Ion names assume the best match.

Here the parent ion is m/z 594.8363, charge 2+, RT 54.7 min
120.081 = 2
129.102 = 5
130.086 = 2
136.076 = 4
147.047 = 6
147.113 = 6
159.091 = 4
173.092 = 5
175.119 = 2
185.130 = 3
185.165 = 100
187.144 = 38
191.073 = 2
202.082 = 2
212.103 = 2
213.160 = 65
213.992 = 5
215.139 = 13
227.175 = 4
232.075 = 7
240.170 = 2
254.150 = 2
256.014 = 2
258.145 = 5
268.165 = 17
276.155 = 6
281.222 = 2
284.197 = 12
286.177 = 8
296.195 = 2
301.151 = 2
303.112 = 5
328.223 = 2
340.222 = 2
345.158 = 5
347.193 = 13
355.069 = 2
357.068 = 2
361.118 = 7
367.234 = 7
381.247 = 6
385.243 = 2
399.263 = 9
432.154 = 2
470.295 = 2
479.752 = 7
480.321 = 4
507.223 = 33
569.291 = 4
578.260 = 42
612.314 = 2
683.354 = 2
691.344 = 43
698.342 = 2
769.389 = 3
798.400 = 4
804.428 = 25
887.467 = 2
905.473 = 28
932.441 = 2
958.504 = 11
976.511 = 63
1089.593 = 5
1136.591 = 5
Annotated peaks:
147.11: y1
276.16: y2
347.19: y3
507.22: y4
578.26: y5
691.34: y6
804.43: y7
905.47: y8
976.51: y9
1089.59: y10
213.16: b2
284.20: b3
385.24: b4
129.10: y1-H2O
130.09: y1-NH3
258.15: y2-H2O
887.47: y8-H2O
958.50: y9-H2O
479.75: y9-H2O++
367.23: b4-H2O
480.32: b5-H2O
185.17: a2
173.09: internal AT
185.13: internal LA
187.14: internal TL-CO
215.14: internal TL
227.18: internal LL
232.08: internal AC(cam)
268.17: internal LAT-H2O
286.18: internal LAT
303.11: internal AC(cam)A
328.22: internal TLL
345.16: internal LAC(cam)
361.12: internal C(cam)AE
399.26: internal LATL
432.15: internal AC(cam)AE
Matches:
  VLATLLAC(cam)AEK | firm, 99%
Modifications: carbamidomethylation on C8; Elemental formula: C52H93N13O16S; Calculated monoisotopic mass: 1187.6584 Da; Backbone bonds with an ion: 10 of 10; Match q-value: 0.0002; Protein's organism: Mycobacterium tuberculosis; Observed mass: 1187.658 Da; Stretches of unproven order: none

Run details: The sample derives from Mycobacterium tuberculosis TBR27. Conditions of this sample: material: inner membrane domain fraction; medium: Middlebrook 7H9 with OADC. Digest: trypsin. Recorded on Q Exactive.